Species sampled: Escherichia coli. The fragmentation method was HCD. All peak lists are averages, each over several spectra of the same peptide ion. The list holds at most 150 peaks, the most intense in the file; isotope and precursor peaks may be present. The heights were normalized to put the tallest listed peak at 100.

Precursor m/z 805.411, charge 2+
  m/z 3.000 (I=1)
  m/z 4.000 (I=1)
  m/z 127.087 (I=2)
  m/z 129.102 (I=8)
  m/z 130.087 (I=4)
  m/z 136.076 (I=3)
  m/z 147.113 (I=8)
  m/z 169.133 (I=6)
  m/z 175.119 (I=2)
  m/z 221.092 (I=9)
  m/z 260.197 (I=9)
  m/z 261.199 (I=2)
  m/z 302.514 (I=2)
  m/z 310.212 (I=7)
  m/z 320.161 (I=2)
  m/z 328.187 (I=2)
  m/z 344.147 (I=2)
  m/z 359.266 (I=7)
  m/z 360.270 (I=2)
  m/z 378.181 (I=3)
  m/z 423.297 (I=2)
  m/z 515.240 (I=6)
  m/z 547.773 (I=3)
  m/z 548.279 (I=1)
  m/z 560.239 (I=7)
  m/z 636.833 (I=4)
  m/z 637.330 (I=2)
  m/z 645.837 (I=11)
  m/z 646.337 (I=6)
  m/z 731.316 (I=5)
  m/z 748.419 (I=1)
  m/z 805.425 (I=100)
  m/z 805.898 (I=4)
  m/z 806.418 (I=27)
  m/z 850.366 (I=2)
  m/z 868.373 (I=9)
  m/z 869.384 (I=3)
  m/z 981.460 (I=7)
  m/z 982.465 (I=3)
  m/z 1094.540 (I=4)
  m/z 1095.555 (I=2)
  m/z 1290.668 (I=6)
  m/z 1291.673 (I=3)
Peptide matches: {"YGVPVILHTDHC(cam)AK": "99%"}
Mods: carbamidomethylation on C12 | Monoisotopic mass: 1608.8082 Da | Matched intensity: 41% | Backbone bonds with an ion: 9 of 13 | Source protein: Fructose-bisphosphate aldolase class 2 (fbaA, P0AB71) | Residues: 101-114 | Taxon: Escherichia coli | Order taken from the database: Y1-G2, P4-V5, T9-D10, C12-A13
Fragment assignments:
  129.102 y(1)-H2O
  130.087 y(1)-NH3
  136.076 Y immonium
  147.113 y(1)
  221.092 b(2)
  310.212 int PVI
  320.161 b(3)
  378.181 y(3)
  423.297 int PVIL
  515.240 y(4)
  547.773 y(9) 2+
  548.279 y(9) 2+ M+1
  636.833 y(11)-H2O 2+
  637.330 y(11)-H2O 2+ M+1
  645.837 y(11) 2+
  646.337 y(11) 2+ M+1
  731.316 y(6)
  850.366 y(7)-H2O
  868.373 y(7)
  869.384 y(7) M+1
  981.460 y(8)
  982.465 y(8) M+1
  1094.540 y(9)
  1095.555 y(9) M+1
  1290.668 y(11)
  1291.673 y(11) M+1